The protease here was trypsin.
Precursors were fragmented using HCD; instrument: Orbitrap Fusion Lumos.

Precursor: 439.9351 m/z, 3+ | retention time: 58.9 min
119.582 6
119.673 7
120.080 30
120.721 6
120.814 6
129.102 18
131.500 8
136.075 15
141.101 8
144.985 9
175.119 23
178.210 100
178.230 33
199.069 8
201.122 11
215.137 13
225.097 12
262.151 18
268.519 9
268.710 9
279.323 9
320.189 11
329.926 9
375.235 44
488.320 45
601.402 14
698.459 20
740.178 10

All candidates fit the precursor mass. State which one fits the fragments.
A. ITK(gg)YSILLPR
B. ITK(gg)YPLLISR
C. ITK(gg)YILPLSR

Chosen: B (ITK(gg)YPLLISR).

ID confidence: confident
What each peak is:
| m/z | ion |
|---|---|
| 136.075 | Imm-Y |
| 175.119 | y1 |
| 215.137 | b2 |
| 262.151 | y2 |
| 375.235 | y3 |
| 488.320 | y4 |
| 601.402 | y5 |
| 698.459 | y6 |